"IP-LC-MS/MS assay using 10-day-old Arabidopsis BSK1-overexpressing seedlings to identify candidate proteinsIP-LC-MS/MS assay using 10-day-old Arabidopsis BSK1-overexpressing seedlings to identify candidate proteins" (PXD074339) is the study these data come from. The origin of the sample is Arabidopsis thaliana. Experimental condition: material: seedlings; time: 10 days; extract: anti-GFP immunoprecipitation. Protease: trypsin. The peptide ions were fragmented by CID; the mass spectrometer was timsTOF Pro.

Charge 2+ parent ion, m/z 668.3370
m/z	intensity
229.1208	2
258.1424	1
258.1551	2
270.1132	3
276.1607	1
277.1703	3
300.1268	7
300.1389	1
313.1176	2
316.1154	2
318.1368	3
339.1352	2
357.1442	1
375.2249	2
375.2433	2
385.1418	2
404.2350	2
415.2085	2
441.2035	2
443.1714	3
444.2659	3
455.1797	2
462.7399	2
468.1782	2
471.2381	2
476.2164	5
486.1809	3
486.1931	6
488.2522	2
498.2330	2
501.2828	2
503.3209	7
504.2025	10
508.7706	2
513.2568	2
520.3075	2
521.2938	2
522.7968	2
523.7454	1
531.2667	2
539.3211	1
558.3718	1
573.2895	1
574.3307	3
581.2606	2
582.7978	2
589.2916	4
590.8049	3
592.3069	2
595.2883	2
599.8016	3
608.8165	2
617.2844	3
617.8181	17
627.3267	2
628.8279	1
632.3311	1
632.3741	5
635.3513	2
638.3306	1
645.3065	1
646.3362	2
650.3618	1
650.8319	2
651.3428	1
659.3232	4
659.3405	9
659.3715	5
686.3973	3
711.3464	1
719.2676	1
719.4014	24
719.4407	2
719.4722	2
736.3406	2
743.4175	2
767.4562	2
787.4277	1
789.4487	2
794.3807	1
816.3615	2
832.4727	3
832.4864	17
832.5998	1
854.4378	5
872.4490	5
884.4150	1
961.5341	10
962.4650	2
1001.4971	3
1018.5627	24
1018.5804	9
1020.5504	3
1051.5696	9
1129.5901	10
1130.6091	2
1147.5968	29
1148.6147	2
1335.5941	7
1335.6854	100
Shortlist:
#1 AESSELSPTVSTK [90%]
Matched intensity: 38% | From protein: Uncharacterized protein (AXX17_At2g09080, A0A178VVD0) | Location: 2181-2193 | Species: Arabidopsis thaliana | Order not shown by the fragments: A1-S4, P8-V10, S11-K13
Ions assigned: {"b3-H2O": 270.1132, "b4-H2O": 357.1442, "b5-H2O": 486.1809, "b5": 504.2025, "a6": 589.2916, "b6": 617.2844, "y6": 632.3741, "parent-H2O++": 659.3405, "y7": 719.4014, "y8": 832.4727, "b9-H2O": 884.4150, "y9": 961.5341, "b10": 1001.4971, "parent": 1335.6854}